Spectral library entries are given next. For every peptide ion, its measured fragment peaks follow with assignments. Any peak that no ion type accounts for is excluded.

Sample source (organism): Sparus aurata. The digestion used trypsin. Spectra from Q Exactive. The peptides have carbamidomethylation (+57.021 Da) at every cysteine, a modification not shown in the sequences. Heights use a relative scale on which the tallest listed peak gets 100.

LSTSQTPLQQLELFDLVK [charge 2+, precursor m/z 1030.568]
147.112[13.5] y1
201.123[12.8] b2
212.103[11.1] int. QT-H2O
216.098[15.8] int. SQ
230.113[13.3] int. QT
246.180[10.7] y2
284.160[15.9] b3-H2O
299.134[18.8] int. TSQ-H2O
317.146[12.9] int. TSQ
339.202[15.6] int. PLQ
359.263[13.1] y3
376.186[10.1] int. LFD
474.292[20.4] y4
600.300[13.8] b6-H2O
621.359[15.0] y5
709.388[18.5] int. PLQQLE
734.445[24.3] y6
863.494[21.7] y7
976.565[15.9] y8
1084.563[15.0] b10
1085.569[15.2] b10 isotope
1104.632[18.6] y9
1442.819[100.0] y12
1543.865[24.1] y13
ID confidence: confident, 99%